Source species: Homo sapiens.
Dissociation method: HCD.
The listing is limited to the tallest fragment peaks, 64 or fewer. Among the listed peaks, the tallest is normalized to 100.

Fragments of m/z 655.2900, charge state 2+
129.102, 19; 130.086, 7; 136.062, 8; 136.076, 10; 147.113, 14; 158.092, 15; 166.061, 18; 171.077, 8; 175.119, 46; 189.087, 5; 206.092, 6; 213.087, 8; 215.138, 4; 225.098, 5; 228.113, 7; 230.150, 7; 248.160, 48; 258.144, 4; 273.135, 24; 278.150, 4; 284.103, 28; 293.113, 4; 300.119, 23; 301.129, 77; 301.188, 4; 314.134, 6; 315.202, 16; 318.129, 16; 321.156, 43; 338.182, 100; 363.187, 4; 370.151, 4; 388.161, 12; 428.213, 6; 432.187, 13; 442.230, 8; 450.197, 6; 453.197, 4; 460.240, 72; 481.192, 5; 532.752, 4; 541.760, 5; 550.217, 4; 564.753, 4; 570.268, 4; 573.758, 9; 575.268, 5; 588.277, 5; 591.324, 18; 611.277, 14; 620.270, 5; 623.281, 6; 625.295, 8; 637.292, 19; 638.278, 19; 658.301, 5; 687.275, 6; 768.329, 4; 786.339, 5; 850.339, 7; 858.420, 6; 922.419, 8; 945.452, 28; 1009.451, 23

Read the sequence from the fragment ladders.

The precursor ion (m/z 655.2900, charge 2+) has a neutral mass of 1308.565 Da.

The y-ion series, read from the C-terminus, with a start of 19.018 (water plus a proton):
y1 147.113: +128.095 = K
y2 248.160: +101.047 = T
y3 363.187: +115.027 = D
y4 460.240: +97.053 = P
y5 575.268: +115.028 = D
y ion 922.419: +347.151 = a stretch that the mass alone does not identify
y ion 1009.451: +87.032 = S
Between the last y ion and the whole peptide (MH+): 300.12 = a gap (could be H + Y, or N + W, in either order)

b ladder, starting at 1.007 for a proton, read from the N-terminus:
b2 301.129: +300.122 = a gap (could be H + Y, or N + W, in either order)
b3 388.161: +87.032 = S
b5 588.277: +200.116 = a gap (could be L/I + S, or T + V, in either order)
b7 850.339: +262.062 = a gap (could be D + M(+15.99), or M + M, in either order)

From b 588.277, y 575.268 and the neutral mass: 147.03 = M(+15.99)

So far the sequence reads [gap 300.122]S[gap 200.116]M(ox)DPDTK, with masses in place of the unread parts.

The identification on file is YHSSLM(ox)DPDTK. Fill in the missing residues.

YH accounts for the 300.122 gap (calc. 300.122).
SL accounts for the 200.116 gap (calc. 200.116).
Total: 1308.566 Da calculated, 1308.565 Da from the precursor.

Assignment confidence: very high
Peak labels: {"b2": 301.129, "y4": 460.240, "y2": 248.160, "y9-CH4SO": 945.452, "a2": 273.135, "y9": 1009.451, "y1-H2O": 129.102, "y1": 147.113, "b3": 388.161, "immonium Y": 136.076, "y10++": 573.758, "y4-H2O": 442.230, "y8": 922.419, "y2-H2O": 230.150, "b7": 850.339, "y1-NH3": 130.086, "internal PDT": 314.134, "y8-CH4SO": 858.420, "b7-CH4SO": 786.339, "y5": 575.268, "b5": 588.277, "y6-CH4SO": 658.301, "y10-CH4SO++": 541.760, "b5-H2O": 570.268, "y10-H2O++": 564.753, "b3-H2O": 370.151, "y8-NH3++": 453.197, "y3": 363.187}